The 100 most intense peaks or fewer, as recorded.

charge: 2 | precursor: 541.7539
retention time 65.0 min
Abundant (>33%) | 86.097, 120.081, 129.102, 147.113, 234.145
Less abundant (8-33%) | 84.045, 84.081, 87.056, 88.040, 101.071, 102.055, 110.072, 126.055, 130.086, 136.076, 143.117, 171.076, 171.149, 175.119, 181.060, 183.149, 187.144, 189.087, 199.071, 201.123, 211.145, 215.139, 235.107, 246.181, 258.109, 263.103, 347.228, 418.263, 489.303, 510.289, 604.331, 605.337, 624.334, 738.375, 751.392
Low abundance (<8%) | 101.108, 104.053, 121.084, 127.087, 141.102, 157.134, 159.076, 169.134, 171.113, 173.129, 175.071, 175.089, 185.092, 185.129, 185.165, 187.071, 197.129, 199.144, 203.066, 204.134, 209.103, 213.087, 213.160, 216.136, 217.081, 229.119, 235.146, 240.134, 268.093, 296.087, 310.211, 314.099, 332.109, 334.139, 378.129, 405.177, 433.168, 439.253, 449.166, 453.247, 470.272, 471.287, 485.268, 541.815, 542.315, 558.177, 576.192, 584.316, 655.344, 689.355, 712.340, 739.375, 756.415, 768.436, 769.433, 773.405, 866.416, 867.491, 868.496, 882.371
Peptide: ESDFDAALSK (prob. 99%)
Mods: none; Elemental formula: C46H71N11O19; Calculated monoisotopic mass: 1081.4928 Da; Error: +0.4 ppm; Share of listed intensity explained: 63%; Protein match: Enoyl reductase (ER) domain-containing protein (LOC100793405, I1LU49); Organism: Glycine max; Precursor neutral mass: 1081.493 Da; Residues the ladder does not order: E1-S2
Assigned peaks: 120.081 -> imm(F); 86.097 -> imm(L/I); 147.113 -> y1; 129.102 -> y1-H2O; 234.145 -> y2; 88.040 -> imm(D); 84.081 -> imm(K-NH3); 604.331 -> y6; 235.107 -> int. DF-CO; 102.055 -> a1; 489.303 -> y5; 84.045 -> imm(E-H2O); 130.086 -> y1-NH3; 199.071 -> b2-H2O; 189.087 -> a2; 201.123 -> int. LS; 258.109 -> int. DAA; 347.228 -> y3; 263.103 -> int. DF; 605.337 -> y6 13C; 418.263 -> y4; 751.392 -> y7; 314.099 -> b3-H2O; 866.416 -> y8; 121.084 -> imm(F) 13C; 157.134 -> int. AL-CO; 235.146 -> y2 13C; 216.136 -> y2-H2O; 159.076 -> int. DA-CO; 334.139 -> int. FDA; 378.129 -> int. DFD; 187.071 -> int. DA; 576.192 -> b5-H2O; 449.166 -> int. DFDA; 173.129 -> int. LS-CO; 203.066 -> int. SD; 217.081 -> b2; 332.109 -> b3; 471.287 -> y5-H2O; 185.129 -> int. AL; 175.071 -> int. SD-CO; 101.108 -> imm(K); 405.177 -> int. FDAA

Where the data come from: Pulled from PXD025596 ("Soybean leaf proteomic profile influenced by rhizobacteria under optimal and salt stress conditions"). Sample: Glycine max. Conditions of this sample: material: leaf; setting: growth chamber, vermiculite; time: 28 days after planting. Proteolysis was carried out with trypsin. Note that the instrument was Q Exactive HF.